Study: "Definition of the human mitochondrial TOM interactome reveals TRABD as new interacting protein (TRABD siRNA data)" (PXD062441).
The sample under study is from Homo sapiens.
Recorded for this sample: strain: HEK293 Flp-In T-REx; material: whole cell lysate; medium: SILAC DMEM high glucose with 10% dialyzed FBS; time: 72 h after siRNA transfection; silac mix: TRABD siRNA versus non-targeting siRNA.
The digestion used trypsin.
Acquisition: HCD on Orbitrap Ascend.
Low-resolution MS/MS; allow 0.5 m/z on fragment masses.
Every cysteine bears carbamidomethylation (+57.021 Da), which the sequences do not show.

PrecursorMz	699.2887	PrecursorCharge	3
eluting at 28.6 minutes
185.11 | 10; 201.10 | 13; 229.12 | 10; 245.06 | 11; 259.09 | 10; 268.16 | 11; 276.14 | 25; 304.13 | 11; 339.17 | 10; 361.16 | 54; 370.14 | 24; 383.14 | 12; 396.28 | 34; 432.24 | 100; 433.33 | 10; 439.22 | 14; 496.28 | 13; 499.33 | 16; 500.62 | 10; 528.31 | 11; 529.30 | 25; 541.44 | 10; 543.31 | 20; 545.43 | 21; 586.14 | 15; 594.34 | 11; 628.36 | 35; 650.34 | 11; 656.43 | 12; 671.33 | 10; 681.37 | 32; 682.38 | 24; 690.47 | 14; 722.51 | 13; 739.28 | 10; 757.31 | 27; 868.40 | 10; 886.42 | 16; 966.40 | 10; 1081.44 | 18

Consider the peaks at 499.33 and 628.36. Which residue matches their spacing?
The observed gap, 129.03, agrees with the residue mass of glutamate (E), 129.04.

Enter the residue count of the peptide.
It contains 17 residues.

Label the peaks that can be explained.
185.11 -> y(1) +R[+10.0083], 370.14 -> y(3) +GQ, 499.33 -> y(4) +E, 628.36 -> y(5) +E, 757.31 -> y(6) +E, 886.42 -> y(7) +E, 229.12 -> b(2) +DL, 594.34 -> b(5) +IHD, 722.51 -> b(6) +Q, 966.40 -> b(8) +DE, 1081.44 -> b(9) +D, 541.44 -> b(9)^2, 739.28 -> y(6)-H2O, 868.40 -> y(7)-H2O, 201.10 -> a(2)

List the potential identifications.
DLIHDQDEDEEEEEGQR[+10.0083]
Probability: 99%

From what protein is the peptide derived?
NSFL1 cofactor p47 (NSFL1C, Q9UNZ2), residues 77 to 93.